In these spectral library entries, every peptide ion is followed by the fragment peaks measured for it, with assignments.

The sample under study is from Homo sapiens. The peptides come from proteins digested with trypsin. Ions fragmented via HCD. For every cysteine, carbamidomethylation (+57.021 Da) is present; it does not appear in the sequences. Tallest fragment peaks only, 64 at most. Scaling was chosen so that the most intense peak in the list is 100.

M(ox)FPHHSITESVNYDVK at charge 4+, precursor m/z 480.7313
110.072=12 "Imm-H"
120.081=12 "Imm-F"
129.103=30 "y_1-H2O"
130.087=23 "y_1-NH3"
136.076=35 "Imm-Y"
141.103=6
143.118=7
147.113=50 "y_1"
159.113=12 "SV-CO internal"
175.087=6
175.120=5
187.108=8 "SV internal"
187.145=4
197.129=4
199.072=9
200.139=5
203.119=23
219.117=5
228.135=5
228.171=8 "y_2-H2O"
231.096=10 "TE internal"
235.120=11 "PH internal"
244.166=10
246.182=82 "y_2"
249.161=10
250.119=17 "NY-CO internal"
257.077=5
261.088=8
267.117=79 "a_2"
278.114=34 "NY internal"
279.093=8
282.109=5
288.204=5
294.182=5
295.112=20 "b_2"
300.120=22 "TES-H2O internal"
306.161=6
318.130=20 "TES internal"
361.208=28 "y_3"
376.115=11
393.141=38 "NYD internal"
454.975=9
492.213=5 "VNYD internal"
524.273=36 "y_4"
529.225=5 "b_4"
554.285=5
572.297=6 "PHHSI internal"
621.290=35 "y_5-NH3"
638.316=100 "y_5"
640.330=8
649.285=7
655.328=10
666.286=8 "b_5"
685.386=6
720.360=7 "y_6-NH3"
737.386=6 "y_6"
753.314=13 "b_6"
784.375=5
802.390=8
848.385=8 "b_7-H2O"
866.402=22 "b_7"
871.407=14
889.419=12
949.440=6 "b_8-H2O"
Match probability: 99%

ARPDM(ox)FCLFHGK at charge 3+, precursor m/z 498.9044
110.071=24 "Imm-H"
116.016=4
120.081=100 "Imm-F"
129.102=8 "y_1-H2O"
130.086=5 "y_1-NH3"
133.043=36 "Imm-C(cam)"
147.113=7 "y_1"
165.102=4
186.124=4 "y_2-H2O"
195.087=7 "HG internal"
204.134=31 "y_2"
211.119=25 "b_2-NH3"
213.099=4
228.145=21 "b_2"
246.126=5
248.138=20
257.141=4 "FH-CO internal"
262.135=10
268.108=4
285.134=18 "FH internal"
294.134=31 "b_5++"
301.177=6 "y_5++"
321.672=24
323.182=5 "y_3-H2O"
341.193=55 "y_3"
344.181=6
353.670=14
360.123=10 "PDM(ox) internal"
367.667=7 "b_6++"
376.181=8
381.192=9 "y_6++"
398.219=12 "LFH internal"
401.687=13
402.178=12
415.684=9
440.225=62 "b_4"
447.682=7 "b_7++"
453.227=8
454.726=5 "y_7++"
455.235=5
471.567=6
477.572=45 "p-CH4SO+++"
488.262=45 "y_4"
523.261=20 "b_5-CH4SO"
558.245=4 "CLFH internal"
583.331=4
587.260=73 "b_5"
589.256=4
601.345=59 "y_5"
642.332=5
652.316=4
670.327=12 "b_6-CH4SO"
706.332=11 "a_6"
734.328=32 "b_6"
744.350=7 "y_6-NH3"
761.374=54 "y_6"
803.362=5
830.357=4 "b_7-CH4SO"
866.374=4
894.360=11 "b_7"
908.441=14 "y_7"
1007.448=5 "b_8"
1090.522=6
1154.503=6 "b_9"
Match probability: 99%